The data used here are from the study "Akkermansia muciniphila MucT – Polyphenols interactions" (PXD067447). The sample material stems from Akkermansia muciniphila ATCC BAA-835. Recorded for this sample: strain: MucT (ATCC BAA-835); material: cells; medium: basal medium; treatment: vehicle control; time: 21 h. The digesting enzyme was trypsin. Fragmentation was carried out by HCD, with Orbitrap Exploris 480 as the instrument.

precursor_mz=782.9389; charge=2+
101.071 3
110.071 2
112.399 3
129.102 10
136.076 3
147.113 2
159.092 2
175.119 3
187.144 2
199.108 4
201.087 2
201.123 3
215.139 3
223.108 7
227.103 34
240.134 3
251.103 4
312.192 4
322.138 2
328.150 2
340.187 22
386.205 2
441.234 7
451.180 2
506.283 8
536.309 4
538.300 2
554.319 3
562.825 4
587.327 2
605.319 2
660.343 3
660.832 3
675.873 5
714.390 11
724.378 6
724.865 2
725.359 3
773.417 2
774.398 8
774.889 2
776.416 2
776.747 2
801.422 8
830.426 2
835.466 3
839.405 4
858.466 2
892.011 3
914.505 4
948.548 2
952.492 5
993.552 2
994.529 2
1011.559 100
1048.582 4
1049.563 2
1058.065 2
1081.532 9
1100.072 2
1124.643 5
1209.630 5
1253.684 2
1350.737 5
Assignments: y1 (175.119), y7 (714.390), y8 (801.422), y9 (914.505), y10 (1011.559), y10^2+ (506.283), y11 (1124.643), y11^2+ (562.825), y12 (1253.684), y13 (1350.737), y13^2+ (675.873), b2 (215.139), b3 (312.192), b4 (441.234), b5 (554.319), b9 (948.548), y10-H2O (993.552), y10-NH3 (994.529), b5-H2O (536.309), a2 (187.144), internal TP (199.108), internal LS (201.123), internal PE (227.103), internal TPE (328.150), internal PEI (340.187)
Best match: LTPEIPLSPSINGAR
How sure: near certain, 99%
Mods: none
Molecular formula: C69H117N19O22
Calculated mass: 1563.8621 Da
Protein match: Alpha-galactosidase (Amuc_1187, B2URC7)
Position in protein: 37-51
Residues whose order the peaks leave open: L1-T2, S10-A14